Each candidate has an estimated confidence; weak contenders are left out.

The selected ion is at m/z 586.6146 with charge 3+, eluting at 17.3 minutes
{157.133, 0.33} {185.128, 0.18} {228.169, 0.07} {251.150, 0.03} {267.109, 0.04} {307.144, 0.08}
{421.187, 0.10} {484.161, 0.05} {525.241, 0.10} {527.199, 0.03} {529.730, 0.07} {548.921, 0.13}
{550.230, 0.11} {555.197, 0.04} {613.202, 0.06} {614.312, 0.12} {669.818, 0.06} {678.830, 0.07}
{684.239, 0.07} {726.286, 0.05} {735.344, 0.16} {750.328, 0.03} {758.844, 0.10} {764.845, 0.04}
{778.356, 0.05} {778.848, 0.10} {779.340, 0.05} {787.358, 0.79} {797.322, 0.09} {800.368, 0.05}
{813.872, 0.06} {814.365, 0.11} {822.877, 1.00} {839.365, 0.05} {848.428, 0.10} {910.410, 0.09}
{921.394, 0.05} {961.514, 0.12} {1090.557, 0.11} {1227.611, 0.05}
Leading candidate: IAGC(cam)EHELLK(cam)ENC(cam)K
Certainty: very likely
Modified residues: carbamidomethylation on C4, carbamidomethylation on K10 and carbamidomethylation on C13 | Molecular formula: C72H120N22O25S2 | Calculated monoisotopic mass: 1756.8236 Da | Mass error: -0.9 ppm | Share of listed intensity explained: 85% | Backbone bonds with an ion: 12 of 13 | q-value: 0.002 | Precursor neutral mass: 1756.822 Da | Residues the ladder does not order: C13-K14
Marked peaks: 157.133 [a2], 185.128 [b2], 267.109 [internal EH], 307.144 [y2], 421.187 [y3], 484.161 [internal GC(cam)EH], 525.241 [y12(3+)], 548.921 [y13(3+)], 550.230 [y4], 614.312 [y9(2+)], 678.830 [y10(2+)], 735.344 [y5], 750.328 [y11-NH3(2+)], 758.844 [y11(2+)], 778.356 [y12-H2O(2+)], 778.848 [y12-NH3(2+)], 787.358 [y12(2+)], 797.322 [b7], 813.872 [y13-H2O(2+)], 814.365 [y13-NH3(2+)], 822.877 [y13(2+)], 848.428 [y6], 910.410 [b8], 961.514 [y7], 1090.557 [y8], 1227.611 [y9]

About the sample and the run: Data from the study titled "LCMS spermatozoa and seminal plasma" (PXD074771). Derived from Equus caballus. Paired proteomic comparison of seminal plasma and spermatozoa fractions obtained from the same ejaculates of adult stallions. The aim is to compare abundance-based functional specialization between the two semen compartments. Ejaculates separated into seminal plasma and sperm pellet; proteins digested and analysed by Vanquish nanoLC with Orbitrap Exploris 240 in DDA mode; Sequest HT search against horse UniProt proteome, 1% FDR. Conditions of this sample: material: spermatozoa (semen pellet). Peptides were produced with trypsin as the protease. Ion dissociation was performed by HCD.